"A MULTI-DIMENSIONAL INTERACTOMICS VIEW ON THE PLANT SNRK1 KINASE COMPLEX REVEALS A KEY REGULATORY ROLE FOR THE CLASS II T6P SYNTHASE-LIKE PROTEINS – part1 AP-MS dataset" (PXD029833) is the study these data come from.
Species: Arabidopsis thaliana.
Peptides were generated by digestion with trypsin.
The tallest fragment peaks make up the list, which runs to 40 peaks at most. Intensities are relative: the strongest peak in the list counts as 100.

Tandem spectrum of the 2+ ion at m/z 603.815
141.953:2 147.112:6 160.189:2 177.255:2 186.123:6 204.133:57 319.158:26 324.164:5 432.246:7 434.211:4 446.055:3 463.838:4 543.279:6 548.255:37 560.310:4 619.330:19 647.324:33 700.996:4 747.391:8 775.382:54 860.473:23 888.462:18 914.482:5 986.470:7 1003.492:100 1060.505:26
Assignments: 147.112: y(1) | 204.133: y(2) | 319.158: y(3) | 432.246: y(4) | 560.310: y(5) | 434.211: b(3) | 548.255: b(4) | 647.324: b(5) | 324.164: b(5)^2+ | 775.382: b(6) | 888.462: b(7) | 1003.492: b(8) | 1060.505: b(9) | 186.123: y(2)-18 | 543.279: y(5)-17 | 986.470: b(8)-17 | 619.330: a(5) | 747.391: a(6) | 860.473: a(7)
Top candidate: RYNNVQLDGK (almost certain)
Chemical formula: C51H83N17O17
Theoretical neutral mass: 1205.6153 Da
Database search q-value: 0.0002